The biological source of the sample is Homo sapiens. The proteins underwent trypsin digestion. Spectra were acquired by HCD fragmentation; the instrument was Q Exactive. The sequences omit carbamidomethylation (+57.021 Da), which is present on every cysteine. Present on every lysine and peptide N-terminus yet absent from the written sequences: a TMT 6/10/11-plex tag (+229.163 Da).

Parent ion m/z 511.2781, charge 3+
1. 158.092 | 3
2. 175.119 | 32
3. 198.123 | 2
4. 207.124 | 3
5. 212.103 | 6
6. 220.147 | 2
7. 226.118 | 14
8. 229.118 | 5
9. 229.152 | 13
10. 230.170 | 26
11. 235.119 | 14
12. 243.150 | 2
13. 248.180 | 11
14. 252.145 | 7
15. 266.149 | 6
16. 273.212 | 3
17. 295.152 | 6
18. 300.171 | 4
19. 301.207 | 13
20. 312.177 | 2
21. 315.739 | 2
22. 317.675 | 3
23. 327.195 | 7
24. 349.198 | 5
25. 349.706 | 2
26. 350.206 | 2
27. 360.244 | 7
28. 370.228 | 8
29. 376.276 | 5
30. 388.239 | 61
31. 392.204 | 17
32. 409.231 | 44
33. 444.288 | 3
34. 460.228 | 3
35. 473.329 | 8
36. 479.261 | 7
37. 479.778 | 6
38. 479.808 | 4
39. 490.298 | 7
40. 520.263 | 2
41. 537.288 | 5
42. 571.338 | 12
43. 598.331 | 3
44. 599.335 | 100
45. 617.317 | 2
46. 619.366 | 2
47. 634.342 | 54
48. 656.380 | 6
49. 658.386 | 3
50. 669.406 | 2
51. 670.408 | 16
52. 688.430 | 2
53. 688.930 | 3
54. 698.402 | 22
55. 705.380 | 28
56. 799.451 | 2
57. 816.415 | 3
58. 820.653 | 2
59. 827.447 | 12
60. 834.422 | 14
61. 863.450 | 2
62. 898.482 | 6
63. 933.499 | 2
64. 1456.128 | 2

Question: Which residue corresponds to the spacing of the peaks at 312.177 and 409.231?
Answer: The step is 97.054; proline (P) has residue mass 97.053 and matches it.

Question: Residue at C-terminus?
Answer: R = arginine.

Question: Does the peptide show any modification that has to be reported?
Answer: No modification to report.

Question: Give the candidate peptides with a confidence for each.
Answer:
#1 ASPNVEAPQPHR - 99%

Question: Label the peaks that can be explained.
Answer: y(1)-NH3 (158.092) | y(1) (175.119) | int PQ-CO (198.123) | int PH-CO (207.124) | int PN (212.103) | int PQ (226.118) | int VE (229.118) | tag ion (230.170) | int PH (235.119) | a(1) (273.212) | y(2)-NH3 (295.152) | b(1) (301.207) | y(2) (312.177) | y(5)++ (317.675) | a(2) (360.244) | b(2)-H2O (370.228) | b(2) (388.239) | y(3)-NH3 (392.204) | y(3) (409.231) | int PQPH (460.228) | y(4)-NH3 (520.263) | y(4) (537.288) | a(4) (571.338) | b(4) (599.335) | y(5)-NH3 (617.317) | y(5) (634.342) | a(5) (670.408) | b(5) (698.402) | y(6) (705.380) | a(6) (799.451) | y(7)-H2O (816.415) | b(6) (827.447) | y(7) (834.422) | b(7) (898.482)

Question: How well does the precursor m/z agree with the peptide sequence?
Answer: The calculated m/z comes out at 511.2775, for an error of +1.2 ppm.

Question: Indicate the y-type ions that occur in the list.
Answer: y1, y2, y3, y4, y5, y6 and y7.

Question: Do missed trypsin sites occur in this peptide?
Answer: Zero missed sites.